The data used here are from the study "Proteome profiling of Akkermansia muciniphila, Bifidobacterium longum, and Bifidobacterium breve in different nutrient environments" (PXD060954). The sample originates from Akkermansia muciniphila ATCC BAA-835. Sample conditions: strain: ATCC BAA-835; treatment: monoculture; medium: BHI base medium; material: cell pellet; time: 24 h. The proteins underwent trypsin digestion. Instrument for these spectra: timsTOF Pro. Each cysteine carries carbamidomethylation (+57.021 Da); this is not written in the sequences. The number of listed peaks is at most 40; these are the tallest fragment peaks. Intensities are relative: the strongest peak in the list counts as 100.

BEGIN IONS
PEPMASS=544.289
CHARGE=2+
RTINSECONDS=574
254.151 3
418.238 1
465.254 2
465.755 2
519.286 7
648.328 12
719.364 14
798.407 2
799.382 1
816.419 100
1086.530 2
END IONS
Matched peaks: 418.238 [y4+] | 519.286 [y5+ +T] | 648.328 [y6+ +E] | 719.364 [y7+ +A] | 816.419 [y8+ +P] | 465.254 [y9++ +I] | 798.407 [y8-H2O+] | 254.151 [b3-H2O+]
Leading candidate: ASIPAETTAAR
Estimated confidence: very strong
Lower-ranked matches: none
Theoretical neutral mass: 1086.5669 Da
Intensity explained: 97%
Cleavages seen: 6 of 10
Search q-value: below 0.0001
Source protein: Trigger factor (tig, B2UQZ3)
Protein positions: 17-27
Taxon: Akkermansia muciniphila
Neutral mass: 1086.563 Da
Residues the ladder does not order: A1-S2, T8-R11